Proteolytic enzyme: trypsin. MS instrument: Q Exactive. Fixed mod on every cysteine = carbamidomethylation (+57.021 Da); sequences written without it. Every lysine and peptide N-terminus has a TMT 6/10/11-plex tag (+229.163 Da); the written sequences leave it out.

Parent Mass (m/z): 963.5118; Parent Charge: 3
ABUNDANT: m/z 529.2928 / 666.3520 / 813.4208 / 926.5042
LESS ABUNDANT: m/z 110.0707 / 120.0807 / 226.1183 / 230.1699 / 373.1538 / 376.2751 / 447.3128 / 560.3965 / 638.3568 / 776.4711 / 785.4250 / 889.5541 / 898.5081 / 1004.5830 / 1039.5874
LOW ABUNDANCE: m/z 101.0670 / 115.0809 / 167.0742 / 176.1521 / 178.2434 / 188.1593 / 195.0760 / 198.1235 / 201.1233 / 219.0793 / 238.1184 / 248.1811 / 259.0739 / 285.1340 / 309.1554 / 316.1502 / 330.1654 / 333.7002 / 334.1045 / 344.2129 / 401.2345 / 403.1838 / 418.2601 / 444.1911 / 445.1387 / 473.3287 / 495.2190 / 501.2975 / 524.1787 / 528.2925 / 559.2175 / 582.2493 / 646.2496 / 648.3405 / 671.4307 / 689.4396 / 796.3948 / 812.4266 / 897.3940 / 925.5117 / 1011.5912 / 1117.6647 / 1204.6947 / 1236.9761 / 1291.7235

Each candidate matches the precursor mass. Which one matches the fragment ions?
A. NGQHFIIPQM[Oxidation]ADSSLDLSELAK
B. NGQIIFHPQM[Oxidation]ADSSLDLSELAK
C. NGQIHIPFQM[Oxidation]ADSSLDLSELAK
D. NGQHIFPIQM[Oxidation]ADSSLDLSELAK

A.

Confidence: almost certain, 99%
Fragment matches: 110.0707 -> H immonium, 120.0807 -> F immonium, 198.1235 -> int(PQ-CO), 201.1233 -> int(SL), 219.0793 -> int(M[Oxidation]A), 226.1183 -> int(PQ), 230.1699 -> cleaved tag, 285.1340 -> int(HF), 316.1502 -> int(SLD), 330.1654 -> int(LSE), 334.1045 -> int(M[Oxidation]AD), 344.2129 -> b1, 373.1538 -> int(PQM[Oxidation]), 376.2751 -> y1, 401.2345 -> b2, 403.1838 -> int(DSSL), 444.1911 -> int(PQM[Oxidation]A), 447.3128 -> y2, 501.2975 -> a3, 529.2928 -> b3, 559.2175 -> int(PQM[Oxidation]AD), 560.3965 -> y3, 638.3568 -> a4, 646.2496 -> int(PQM[Oxidation]ADS), 648.3405 -> b4-H2O, 666.3520 -> b4, 671.4307 -> y4-H2O, 689.4396 -> y4, 776.4711 -> y5, 785.4250 -> a5, 796.3948 -> b5-NH3, 813.4208 -> b5, 889.5541 -> y6, 898.5081 -> a6, 926.5042 -> b6, 1004.5830 -> y7, 1011.5912 -> a7, 1039.5874 -> b7, 1117.6647 -> y8, 1204.6947 -> y9, 1291.7235 -> y10